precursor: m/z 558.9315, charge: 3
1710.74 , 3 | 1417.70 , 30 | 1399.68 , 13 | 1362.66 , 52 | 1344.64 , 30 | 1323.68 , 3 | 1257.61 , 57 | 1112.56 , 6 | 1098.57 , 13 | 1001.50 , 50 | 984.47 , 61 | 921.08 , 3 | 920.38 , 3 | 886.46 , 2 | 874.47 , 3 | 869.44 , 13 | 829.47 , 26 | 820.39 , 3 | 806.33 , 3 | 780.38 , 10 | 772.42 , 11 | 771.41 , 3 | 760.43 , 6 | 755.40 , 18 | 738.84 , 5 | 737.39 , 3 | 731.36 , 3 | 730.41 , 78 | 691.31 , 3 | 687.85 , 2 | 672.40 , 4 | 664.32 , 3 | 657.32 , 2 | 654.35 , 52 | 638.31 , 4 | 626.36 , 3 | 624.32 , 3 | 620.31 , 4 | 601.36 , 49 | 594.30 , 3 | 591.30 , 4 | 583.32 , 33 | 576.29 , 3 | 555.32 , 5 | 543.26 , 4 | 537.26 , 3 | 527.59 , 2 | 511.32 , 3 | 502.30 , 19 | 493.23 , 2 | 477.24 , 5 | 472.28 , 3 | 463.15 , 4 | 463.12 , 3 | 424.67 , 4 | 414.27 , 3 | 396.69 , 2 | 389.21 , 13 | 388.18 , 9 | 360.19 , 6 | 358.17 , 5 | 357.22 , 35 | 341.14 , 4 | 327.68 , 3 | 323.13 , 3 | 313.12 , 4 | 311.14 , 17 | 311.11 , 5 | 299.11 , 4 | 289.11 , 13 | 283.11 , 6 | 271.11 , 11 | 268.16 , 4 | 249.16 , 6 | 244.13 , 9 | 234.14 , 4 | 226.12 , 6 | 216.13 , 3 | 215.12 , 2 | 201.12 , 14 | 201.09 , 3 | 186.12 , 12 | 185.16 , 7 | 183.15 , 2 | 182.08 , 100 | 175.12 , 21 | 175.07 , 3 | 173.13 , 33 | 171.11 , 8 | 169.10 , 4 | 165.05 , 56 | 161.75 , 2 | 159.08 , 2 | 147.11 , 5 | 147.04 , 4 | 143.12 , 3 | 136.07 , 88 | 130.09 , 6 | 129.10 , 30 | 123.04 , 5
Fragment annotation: 182.08 -> y1+ +Y, 313.12 -> y2+ +M, 691.31 -> y5+ +KYS, 806.33 -> y6+ +D, 920.38 -> y7+ +N, 201.12 -> b2+ +SI, 357.22 -> b3+ +R, 583.32 -> b5+ +PE, 654.35 -> b6+ +A, 327.68 -> b6++, 755.40 -> b7+ +T, 869.44 -> b8+ +N, 984.47 -> b9+ +D, 1112.56 -> b10+ +K, 638.31 -> b11++ +Y, 1362.66 -> b12+ +S, 737.39 -> b7-H2O+, 1257.61 -> b11-H2O+, 1344.64 -> b12-H2O+, 738.84 -> b13-NH3++, 173.13 -> a2+, 555.32 -> a5+, 626.36 -> a6+, 201.09 -> int EA, 216.13 -> int DK-CO, 244.13 -> int DK, 358.17 -> int NDK, 136.07 -> immonium Y
Interpretation: SIRPEATNDKYSMY, probability 99%
PTMs: none | Elemental formula: C72H111N19O25S | Monoisotopic mass: 1673.7719 Da | Bonds covered: 11 of 13 | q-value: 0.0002 | Order taken from the database: S1-I2, P4-E5

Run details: Taxonomy: Arabidopsis thaliana. Soluble leaf proteins immunoprecipitated with anti-YFP µMACS beads; TCA precipitation, microwave trypsin digestion, optional Phoenix cleanup; nanoAcquity C18 90-min gradient, Q Exactive DDA top12 HCD; MaxQuant. Recorded for this sample: strain: Col-0; extract: anti-YFP co-immunoprecipitate. The proteins had been digested by trypsin. What were the spectra measured on? Q Exactive. Fragment peaks have been charge-reduced to 1+ wherever their charge could be determined.